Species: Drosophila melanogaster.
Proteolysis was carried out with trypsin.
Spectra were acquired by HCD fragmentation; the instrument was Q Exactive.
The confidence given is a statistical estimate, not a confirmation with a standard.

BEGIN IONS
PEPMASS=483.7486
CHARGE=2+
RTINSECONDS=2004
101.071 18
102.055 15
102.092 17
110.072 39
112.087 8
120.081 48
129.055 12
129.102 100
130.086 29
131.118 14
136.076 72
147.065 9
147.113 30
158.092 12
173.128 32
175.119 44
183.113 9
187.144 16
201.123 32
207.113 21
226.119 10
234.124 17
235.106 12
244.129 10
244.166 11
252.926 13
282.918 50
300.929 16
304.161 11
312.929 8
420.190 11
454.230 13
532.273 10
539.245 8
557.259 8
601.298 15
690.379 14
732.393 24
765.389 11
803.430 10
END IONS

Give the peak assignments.
* 175.119 = y1
* 304.161 = y2
* 532.273 = y4
* 732.393 = y6
* 803.430 = y7
* 235.106 = b2
* 158.092 = y1-NH3
* 207.113 = a2
* 102.055 = Imm-E
* 112.087 = Imm-R-NH3
* 136.076 = Imm-Y

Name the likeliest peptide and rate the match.
YASLVEER
Confidence: 99%